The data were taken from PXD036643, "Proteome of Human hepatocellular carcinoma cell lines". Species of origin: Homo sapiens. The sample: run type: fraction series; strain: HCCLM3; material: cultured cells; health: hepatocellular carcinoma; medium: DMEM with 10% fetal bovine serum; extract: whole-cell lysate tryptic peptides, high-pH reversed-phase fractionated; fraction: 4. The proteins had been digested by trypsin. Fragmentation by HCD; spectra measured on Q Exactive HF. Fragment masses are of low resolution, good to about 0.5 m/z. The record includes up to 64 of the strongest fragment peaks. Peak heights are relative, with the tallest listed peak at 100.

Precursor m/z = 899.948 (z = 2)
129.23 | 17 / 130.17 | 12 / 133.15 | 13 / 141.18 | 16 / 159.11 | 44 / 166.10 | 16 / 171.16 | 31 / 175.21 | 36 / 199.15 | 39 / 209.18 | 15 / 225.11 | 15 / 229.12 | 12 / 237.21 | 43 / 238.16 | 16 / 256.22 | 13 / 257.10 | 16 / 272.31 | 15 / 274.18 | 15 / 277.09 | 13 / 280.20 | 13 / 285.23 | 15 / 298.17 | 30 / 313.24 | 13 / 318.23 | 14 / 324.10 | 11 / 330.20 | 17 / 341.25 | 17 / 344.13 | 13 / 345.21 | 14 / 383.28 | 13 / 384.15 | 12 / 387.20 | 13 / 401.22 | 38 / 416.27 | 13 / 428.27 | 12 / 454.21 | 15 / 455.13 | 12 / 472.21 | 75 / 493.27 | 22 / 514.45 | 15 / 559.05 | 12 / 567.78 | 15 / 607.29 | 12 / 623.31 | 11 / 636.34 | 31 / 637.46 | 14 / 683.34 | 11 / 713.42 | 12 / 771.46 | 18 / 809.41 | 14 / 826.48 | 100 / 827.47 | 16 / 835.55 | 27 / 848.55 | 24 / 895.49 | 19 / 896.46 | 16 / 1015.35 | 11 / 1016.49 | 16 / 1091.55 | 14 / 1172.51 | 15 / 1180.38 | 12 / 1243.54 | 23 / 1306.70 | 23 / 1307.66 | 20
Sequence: LWQQAC(cam)ADPSKIPER (prob. 0.99)
Formula: C78H123N23O24S
Monoisotopic mass: 1797.8832 Da
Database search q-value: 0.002
Order taken from the database: L1-Q3, C6-D8, P9-K11, P13-E14
Peak labels: imm. W at 159.11, y1 at 175.21, a2 at 272.31, y3-H2O at 383.28, y3 at 401.22, b3 at 428.27, y4 at 514.45, y7-NH3 at 809.41, y7 at 826.48, y7 iso1 at 827.47, y10 at 1172.51, y11 at 1243.54